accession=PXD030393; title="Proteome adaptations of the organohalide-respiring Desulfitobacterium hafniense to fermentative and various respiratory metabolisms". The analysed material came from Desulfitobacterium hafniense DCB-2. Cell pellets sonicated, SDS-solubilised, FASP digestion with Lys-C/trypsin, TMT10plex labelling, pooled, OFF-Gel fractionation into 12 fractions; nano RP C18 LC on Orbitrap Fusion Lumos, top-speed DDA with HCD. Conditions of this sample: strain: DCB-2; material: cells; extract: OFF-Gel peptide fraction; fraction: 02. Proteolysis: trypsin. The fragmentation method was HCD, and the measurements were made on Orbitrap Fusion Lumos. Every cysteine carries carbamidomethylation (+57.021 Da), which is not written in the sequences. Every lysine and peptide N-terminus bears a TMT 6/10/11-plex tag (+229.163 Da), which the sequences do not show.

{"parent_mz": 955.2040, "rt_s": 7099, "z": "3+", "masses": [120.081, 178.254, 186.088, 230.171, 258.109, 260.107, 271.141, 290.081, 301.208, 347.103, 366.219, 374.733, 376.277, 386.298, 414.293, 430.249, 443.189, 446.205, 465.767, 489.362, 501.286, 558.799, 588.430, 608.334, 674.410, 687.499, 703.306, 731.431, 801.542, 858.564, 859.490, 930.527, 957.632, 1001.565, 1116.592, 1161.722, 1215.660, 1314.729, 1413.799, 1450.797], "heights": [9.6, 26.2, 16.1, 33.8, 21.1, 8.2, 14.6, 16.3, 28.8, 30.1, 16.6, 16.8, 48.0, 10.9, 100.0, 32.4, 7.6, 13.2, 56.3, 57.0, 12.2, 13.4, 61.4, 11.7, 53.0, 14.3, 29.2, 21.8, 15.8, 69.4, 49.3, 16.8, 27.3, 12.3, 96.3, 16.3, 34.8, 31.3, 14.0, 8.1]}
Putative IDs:
- AIPYGQAADVVVCEGFVGNVVLK [0.99]
Elemental formula: C125[13C]8H213N29[15N]2O36S
Theoretical neutral mass: 2862.5719 Da
Error: +6.4 ppm
Bond coverage: 19 of 22
Species: Desulfitobacterium hafniense
Stretches of unproven order: P3-Y4, C13-E14, G15-F16
Ion assignments: [(120.081, "imm F"), (186.088, "int. GQ"), (230.171, "cleaved tag"), (258.109, "int. AAD"), (260.107, "int. VC"), (271.141, "int. QAA"), (290.081, "int. CE"), (301.208, "b1"), (347.103, "int. CEG"), (376.277, "y1"), (386.298, "a2"), (414.293, "b2"), (446.205, "int. PYGQ"), (489.362, "y2"), (588.430, "y3"), (674.410, "b4"), (687.499, "y4"), (731.431, "b5"), (801.542, "y5"), (858.564, "y6"), (859.490, "b6"), (930.527, "b7"), (957.632, "y7"), (1001.565, "b8"), (1116.592, "b9"), (1161.722, "y9"), (1215.660, "b10"), (1314.729, "b11"), (1413.799, "b12"), (1450.797, "y11")]